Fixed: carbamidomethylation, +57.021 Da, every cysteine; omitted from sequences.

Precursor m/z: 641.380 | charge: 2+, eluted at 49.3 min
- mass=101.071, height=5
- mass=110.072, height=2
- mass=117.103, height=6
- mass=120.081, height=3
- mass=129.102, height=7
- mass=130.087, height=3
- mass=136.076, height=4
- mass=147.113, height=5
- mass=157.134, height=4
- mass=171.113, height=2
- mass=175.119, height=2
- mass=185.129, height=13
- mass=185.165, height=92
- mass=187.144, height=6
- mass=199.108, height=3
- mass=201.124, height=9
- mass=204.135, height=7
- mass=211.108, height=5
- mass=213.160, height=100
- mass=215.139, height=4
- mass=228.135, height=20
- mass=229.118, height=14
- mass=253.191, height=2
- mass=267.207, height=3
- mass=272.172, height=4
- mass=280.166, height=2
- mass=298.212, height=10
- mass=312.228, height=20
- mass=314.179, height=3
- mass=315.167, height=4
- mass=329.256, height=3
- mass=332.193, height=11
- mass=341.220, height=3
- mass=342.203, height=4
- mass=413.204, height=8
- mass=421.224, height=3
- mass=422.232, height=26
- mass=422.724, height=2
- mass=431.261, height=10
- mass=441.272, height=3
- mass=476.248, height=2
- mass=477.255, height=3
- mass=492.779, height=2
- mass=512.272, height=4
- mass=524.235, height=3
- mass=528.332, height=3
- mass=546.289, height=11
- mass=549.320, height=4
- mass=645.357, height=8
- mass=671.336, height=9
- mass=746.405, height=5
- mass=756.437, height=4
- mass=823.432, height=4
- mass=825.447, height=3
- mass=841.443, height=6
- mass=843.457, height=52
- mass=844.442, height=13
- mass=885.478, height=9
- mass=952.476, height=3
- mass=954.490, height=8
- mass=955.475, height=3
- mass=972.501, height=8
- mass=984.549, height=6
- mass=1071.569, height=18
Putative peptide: LALVEDLGRPAK
Posterior probability: 90%
Calculated mass: 1280.7452 Da | From protein: Uncharacterized protein (Esi_0220_0016, D8LIM4) | Protein's organism: Ectocarpus siliculosus | Measured neutral mass: 1280.745 Da
Assignments: 185.129 [b2]; 298.212 [b3]; 201.124 [y2-NH3]; 885.478 [y8]; 129.102 [y1-H2O]; 984.549 [y9]; 147.113 [y1]; 756.437 [y7]; 157.134 [a2]; 549.320 [y10^2]; 528.332 [y5]; 130.087 [y1-NH3]; 492.779 [y9^2]
Another precursor seems to contribute: VIVQPTVDVQGK/2 at m/z 641.87, with 204.135 [y2]; 213.160 [b2]; 312.228 [b3]; 332.193 [y3]; 431.261 [y4]; 546.289 [y5]; 645.357 [y6]; 746.405 [y7]; 843.457 [y8]

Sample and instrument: Source species: Ectocarpus siliculosus. Recorded for this sample: strain: Ec32; material: histones from isolated nuclei; extract: acid-extracted histones, SDS-PAGE gel band, protease digest. The protein sample was treated with trypsin for digestion. The instrument in this experiment was Q Exactive HF-X; ions were fragmented by HCD.